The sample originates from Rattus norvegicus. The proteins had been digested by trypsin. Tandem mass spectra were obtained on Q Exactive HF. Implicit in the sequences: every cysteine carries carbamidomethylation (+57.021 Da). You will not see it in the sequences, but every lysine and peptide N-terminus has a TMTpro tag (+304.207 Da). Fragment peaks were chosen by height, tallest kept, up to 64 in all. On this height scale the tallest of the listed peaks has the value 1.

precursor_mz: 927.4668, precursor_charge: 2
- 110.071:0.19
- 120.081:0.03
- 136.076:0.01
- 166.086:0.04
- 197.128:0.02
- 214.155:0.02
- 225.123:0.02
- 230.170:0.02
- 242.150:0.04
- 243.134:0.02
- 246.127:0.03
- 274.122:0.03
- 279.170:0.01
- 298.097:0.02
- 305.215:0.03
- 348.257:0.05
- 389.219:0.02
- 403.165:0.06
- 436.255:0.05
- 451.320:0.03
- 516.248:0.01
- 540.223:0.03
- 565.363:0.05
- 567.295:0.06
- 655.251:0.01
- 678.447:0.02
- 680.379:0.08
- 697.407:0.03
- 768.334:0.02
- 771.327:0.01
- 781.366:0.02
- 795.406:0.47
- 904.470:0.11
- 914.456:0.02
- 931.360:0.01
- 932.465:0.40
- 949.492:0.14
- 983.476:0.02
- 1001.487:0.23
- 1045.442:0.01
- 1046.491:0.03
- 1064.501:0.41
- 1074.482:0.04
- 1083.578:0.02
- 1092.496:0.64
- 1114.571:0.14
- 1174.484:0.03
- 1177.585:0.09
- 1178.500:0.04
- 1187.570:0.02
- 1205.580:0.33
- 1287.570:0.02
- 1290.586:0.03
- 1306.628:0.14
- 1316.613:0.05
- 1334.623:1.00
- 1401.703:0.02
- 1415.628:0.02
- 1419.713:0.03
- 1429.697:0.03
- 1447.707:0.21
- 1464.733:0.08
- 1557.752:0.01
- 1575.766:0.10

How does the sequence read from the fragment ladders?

The neutral mass calculated from the precursor m/z 927.4668 and charge 2+ is 1852.919 Da.

b fragments, read from the N-terminus, starting with one proton (1.007):
b1 436.255: +435.248 = M with the terminal +304.21
b2 567.295: +131.040 = M
b3 680.379: +113.084 = L/I
b4 795.406: +115.027 = D
b5 932.465: +137.059 = H
b6 1092.496: +160.031 = C(+57.02)
b7 1205.580: +113.084 = L/I
b8 1334.623: +129.043 = E
b9 1447.707: +113.084 = L/I
b10 1575.766: +128.059 = Q
Gap between the last b ion and the whole peptide (MH+, less water): 260.15 = perhaps F + L/I (order unknown)

Reading, N- to C-terminus: MMLDHCLELQ[260.15 Da] (unresolved stretches are given as masses). L stands for leucine or isoleucine, which have the same mass.

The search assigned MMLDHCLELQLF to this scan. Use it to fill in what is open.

260.15: LF, 260.152 by calculation
Calculated mass 1852.921 Da; observed 1852.919 Da.

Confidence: confident
Peak annotations:
1334.623	b8
1092.496	b6
795.406	b4
1064.501	a6
932.465	b5
1205.580	b7
1447.707	b9
110.071	imm. H
1306.628	a8
904.470	a5
1575.766	b10
1177.585	a7
680.379	b3
567.295	b2
403.165	internal CLE
436.255	b1
1316.613	b8-H2O
242.150	internal LQ
166.086	y1
1074.482	b6-H2O
274.122	internal CL
120.081	imm. F
1419.713	a9
305.215	intact tag
246.127	internal CL-CO
1429.697	b9-H2O
540.223	internal HCLE
389.219	y3-H2O
214.155	internal LQ-CO
243.134	internal LE
298.097	internal HC
914.456	b5-H2O
1187.570	b7-H2O
225.123	internal LE-H2O
516.248	internal CLEL
279.170	y2
1557.752	b10-H2O